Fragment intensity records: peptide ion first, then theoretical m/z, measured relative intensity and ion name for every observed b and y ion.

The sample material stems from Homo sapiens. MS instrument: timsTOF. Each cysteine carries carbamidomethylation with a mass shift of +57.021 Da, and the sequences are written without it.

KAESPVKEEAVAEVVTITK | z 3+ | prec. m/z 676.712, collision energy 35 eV
416.21;30 "b4"
462.29;67 "y4"
499.76;48 "b9++"
535.28;34 "b10++"
561.36;62 "y5"
584.81;38 "b11++"
612.34;68 "b6"
620.33;23 "b12++"
660.43;65 "y6"
684.85;100 "b13++"
734.39;41 "b14++"
740.43;20 "b7"
758.44;17 "y14++"
789.47;10 "y7"
834.45;25 "b16++"
850.48;25 "y16++"
860.51;65 "y8"
915.00;37 "y17++"
941.51;10 "b18++"
950.52;34 "y18++"
959.58;31 "y9"
998.52;20 "b9"
1030.61;27 "y10"
1069.55;28 "b10"
1168.62;9 "b11"

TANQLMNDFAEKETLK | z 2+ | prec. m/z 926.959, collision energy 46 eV
260.20;77 "y2"
415.19;71 "b4"
528.28;88 "b5"
618.38;55 "y5"
659.32;57 "b6"
818.46;42 "y7"
888.39;100 "b8"
1080.56;25 "y9"
1235.54;52 "b11"

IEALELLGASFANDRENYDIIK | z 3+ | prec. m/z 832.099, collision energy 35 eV
314.17;48 "b3"
427.26;54 "b4"
556.30;42 "b5"
651.37;63 "y5"
669.38;65 "b6"
675.84;54 "y11++"
749.37;100 "y12++"
782.47;8 "b7"
839.49;37 "b8"
856.92;59 "y15++"
913.46;41 "y16++"
970.00;70 "y17++"
1034.52;67 "y18++"
1091.06;47 "y19++"
1126.58;38 "y20++"

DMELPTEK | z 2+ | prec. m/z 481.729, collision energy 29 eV
247.07;29 "b2"
276.16;44 "y2"
376.12;35 "b3"
377.20;72 "y3"
474.26;58 "y4"
587.34;20 "y5"
687.30;25 "b6"
716.38;100 "y6"
847.42;45 "y7"

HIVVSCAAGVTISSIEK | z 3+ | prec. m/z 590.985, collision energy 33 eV
348.68;33 "b6++"
350.22;42 "b3"
384.20;52 "b7++"
389.24;29 "y3"
449.29;29 "b4"
476.27;28 "y4"
536.32;32 "b5"
548.28;31 "b11++"
563.30;64 "y5"
676.39;79 "y6"
696.35;21 "b6"
748.40;25 "b15++"
767.39;25 "b7"
777.44;77 "y7"
838.42;17 "b8"
876.50;23 "y8"
895.45;100 "b9"
933.53;60 "y9"
994.51;10 "b10"
1004.56;9 "y10"
1075.60;47 "y11"

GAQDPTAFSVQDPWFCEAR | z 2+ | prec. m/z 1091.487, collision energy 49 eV
257.12;63 "b3"
372.15;38 "b4"
375.20;32 "y3"
535.23;37 "y4"
570.25;46 "b6"
641.29;35 "b7"
682.30;55 "y5"
788.36;60 "b8"
868.38;23 "y6"
875.39;48 "b9"
965.43;100 "y7"
974.46;19 "b10"
1080.46;5 "y8"
1102.52;28 "b11"
1208.52;77 "y9"
1217.54;33 "b12"
1307.58;24 "y10"
1394.62;73 "y11"
1541.68;18 "y12"

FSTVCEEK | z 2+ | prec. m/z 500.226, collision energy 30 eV
235.11;63 "b2"
276.16;53 "y2"
405.20;70 "y3"
565.23;100 "y4"
664.30;90 "y5"
765.34;71 "y6"
852.38;32 "y7"

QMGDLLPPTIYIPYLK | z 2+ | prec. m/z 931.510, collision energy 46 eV
317.13;65 "b3"
432.15;76 "b4"
520.31;100 "y4"
545.24;93 "b5"
633.40;91 "y5"
658.32;33 "b6"
755.38;59 "b7"
796.46;55 "y6"
909.54;34 "y7"
1010.59;26 "y8"
1107.64;62 "y9"
1204.70;53 "y10"
1342.71;89 "b12"
1430.87;25 "y12"

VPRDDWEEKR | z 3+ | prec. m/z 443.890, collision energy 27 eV
303.21;58 "y2"
353.23;42 "b3"
432.26;39 "y3"
468.26;4 "b4"
561.30;47 "y4"
567.27;32 "y8++"
583.28;35 "b5"
615.80;100 "y9++"
747.38;36 "y5"
769.36;25 "b6"
862.41;23 "y6"
898.41;25 "b7"
977.43;12 "y7"

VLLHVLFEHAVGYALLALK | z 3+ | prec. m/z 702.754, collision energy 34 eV
213.16;56 "b2"
463.30;42 "b4"
544.82;69 "b9++"
557.40;40 "y5"
578.35;48 "y11++"
580.33;67 "b10++"
628.44;75 "y6"
642.87;51 "y12++"
658.38;62 "b12++"
716.40;64 "y13++"
739.91;35 "b13++"
772.95;43 "y14++"
775.43;53 "b14++"
791.50;26 "y7"
831.97;100 "b15++"
848.52;32 "y8"
891.01;31 "y16++"
947.55;37 "y17++"
947.59;47 "y9"
951.57;17 "b8"
1018.63;39 "y10"

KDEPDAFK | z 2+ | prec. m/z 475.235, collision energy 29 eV
294.18;42 "y2"
365.22;42 "y3"
480.25;30 "y4"
577.30;100 "y5"
585.25;39 "b5"
656.29;46 "b6"
706.34;33 "y6"
803.36;23 "b7"
821.37;45 "y7"

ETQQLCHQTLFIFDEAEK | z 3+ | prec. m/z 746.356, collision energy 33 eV
476.24;76 "y4"
487.21;47 "b4"
499.75;70 "y8++"
563.75;31 "b9++"
591.26;33 "y5"
600.30;20 "b5"
738.33;46 "y6"
739.37;54 "y12++"
760.33;31 "b6"
819.39;79 "y13++"
851.41;46 "y7"
875.93;100 "y14++"
881.42;25 "b14++"
897.39;25 "b7"
939.96;25 "y15++"
998.48;69 "y8"
1111.57;48 "y9"
1239.58;32 "b10"
1340.67;10 "y11"
1499.73;19 "b12"

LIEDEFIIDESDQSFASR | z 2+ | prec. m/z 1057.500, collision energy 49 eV
356.22;36 "b3"
471.24;30 "b4"
480.26;50 "y4"
567.29;58 "y5"
600.29;43 "b5"
747.36;22 "b6"
810.37;45 "y7"
860.44;26 "b7"
897.41;25 "y8"
973.52;74 "b8"
1026.45;37 "y9"
1141.48;100 "y10"
1254.56;15 "y11"
1367.64;20 "y12"